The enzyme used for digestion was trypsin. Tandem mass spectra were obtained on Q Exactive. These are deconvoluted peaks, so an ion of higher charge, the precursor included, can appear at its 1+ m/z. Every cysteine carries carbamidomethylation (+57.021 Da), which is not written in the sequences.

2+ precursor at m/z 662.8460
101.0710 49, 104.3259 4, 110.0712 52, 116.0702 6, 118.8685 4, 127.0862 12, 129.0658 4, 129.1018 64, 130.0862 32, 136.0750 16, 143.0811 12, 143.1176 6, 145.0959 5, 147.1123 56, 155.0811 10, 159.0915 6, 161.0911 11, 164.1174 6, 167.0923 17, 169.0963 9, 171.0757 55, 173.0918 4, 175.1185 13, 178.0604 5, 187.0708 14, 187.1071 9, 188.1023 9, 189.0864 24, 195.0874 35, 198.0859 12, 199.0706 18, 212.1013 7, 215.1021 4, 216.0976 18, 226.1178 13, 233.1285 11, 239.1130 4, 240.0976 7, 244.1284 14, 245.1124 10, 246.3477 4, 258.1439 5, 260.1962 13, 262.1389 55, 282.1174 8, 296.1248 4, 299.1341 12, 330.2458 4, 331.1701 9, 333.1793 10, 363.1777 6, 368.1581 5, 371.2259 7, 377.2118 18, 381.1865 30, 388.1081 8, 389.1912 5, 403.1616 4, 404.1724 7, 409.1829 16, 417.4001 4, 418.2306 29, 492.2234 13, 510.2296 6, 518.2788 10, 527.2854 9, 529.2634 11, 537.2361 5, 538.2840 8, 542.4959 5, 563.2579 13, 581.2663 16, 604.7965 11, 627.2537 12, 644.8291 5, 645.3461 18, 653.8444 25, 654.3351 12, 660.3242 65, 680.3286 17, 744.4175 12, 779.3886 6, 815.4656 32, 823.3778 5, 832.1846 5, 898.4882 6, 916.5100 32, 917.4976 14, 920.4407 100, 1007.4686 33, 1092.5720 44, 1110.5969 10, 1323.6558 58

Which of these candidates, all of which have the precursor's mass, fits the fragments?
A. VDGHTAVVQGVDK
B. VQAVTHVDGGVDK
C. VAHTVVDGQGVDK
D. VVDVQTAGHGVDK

Option A.

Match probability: 0.99
Identified fragments: 129.1018 [y1-H2O+], 147.1123 [y1+], 262.1389 [y2+], 110.0712 [imm(H)], 101.0710 [imm(Q)], 1092.5720 [y11-H2O+], 130.0862 [y1-NH3+], 815.4656 [y8+], 916.5100 [y9+], 381.1865 [a4+], 418.2306 [y4+], 653.8444 [parent-H2O++], 645.3461 [y6+], 680.3286 [b7+], 581.2663 [b6+], 409.1829 [b4+], 244.1284 [a3+], 492.2234 [b5-H2O+], 563.2579 [b6-H2O+], 744.4175 [y7+], 654.3351 [parent-NH3++], 604.7965 [y12-NH3++], 529.2634 [y5-NH3+], 518.2788 [y10-H2O++], 1110.5969 [y11+], 245.1124 [y2-NH3+], 527.2854 [y10++], 187.1071 [a2+], 371.2259 [int. TAVV], 898.4882 [y9-H2O+], 510.2296 [b5+], 215.1021 [b2+]